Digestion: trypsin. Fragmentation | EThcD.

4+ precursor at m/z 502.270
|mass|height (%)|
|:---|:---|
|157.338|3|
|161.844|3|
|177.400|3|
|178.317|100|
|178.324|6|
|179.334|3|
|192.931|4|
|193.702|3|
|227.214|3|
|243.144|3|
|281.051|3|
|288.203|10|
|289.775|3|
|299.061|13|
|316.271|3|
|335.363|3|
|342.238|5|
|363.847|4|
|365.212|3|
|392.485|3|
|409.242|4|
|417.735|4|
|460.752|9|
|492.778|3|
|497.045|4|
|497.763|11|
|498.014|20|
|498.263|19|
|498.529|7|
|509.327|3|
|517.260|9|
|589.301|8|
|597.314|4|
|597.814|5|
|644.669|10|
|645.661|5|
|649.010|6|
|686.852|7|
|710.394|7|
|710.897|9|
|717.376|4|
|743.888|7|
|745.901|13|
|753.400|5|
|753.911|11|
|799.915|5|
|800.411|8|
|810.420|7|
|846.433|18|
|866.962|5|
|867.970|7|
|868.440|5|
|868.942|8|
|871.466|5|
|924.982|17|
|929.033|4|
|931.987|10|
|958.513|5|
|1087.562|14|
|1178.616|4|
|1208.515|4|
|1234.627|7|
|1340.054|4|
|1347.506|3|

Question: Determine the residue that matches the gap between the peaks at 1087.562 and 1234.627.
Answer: Peak-to-peak difference 147.065; matches phenylalanine (F), residue mass 147.068.

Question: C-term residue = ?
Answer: Arginine, R.

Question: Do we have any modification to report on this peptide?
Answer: Nope.

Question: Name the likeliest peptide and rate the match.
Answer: {"QELESLLQEFHINHIR": 0.90}

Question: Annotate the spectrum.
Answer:
y(2)	288.20
z(3)	409.24
z(7)++	460.75
precursor-H2O++++	497.76
precursor-NH3++++	498.01
precursor-NH3++++ isotope	498.26
c(4)	517.26
z(9)++	589.30
y(9)++	597.31
y(9)++ isotope	597.81
y(11)++	710.39
y(11)++ isotope	710.90
c(6)	717.38
z(12)++	745.90
y(12)++	753.91
c(13)++	799.92
c(13)++ isotope	800.41
z(13)++	810.42
z(14)++	866.96
c(14)++	868.44
c(14)++ isotope	868.94
c(15)++	924.98
c(8)	958.51
c(9)	1087.56
c(10)	1234.63

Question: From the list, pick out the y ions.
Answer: y2, y9, y11 and y12.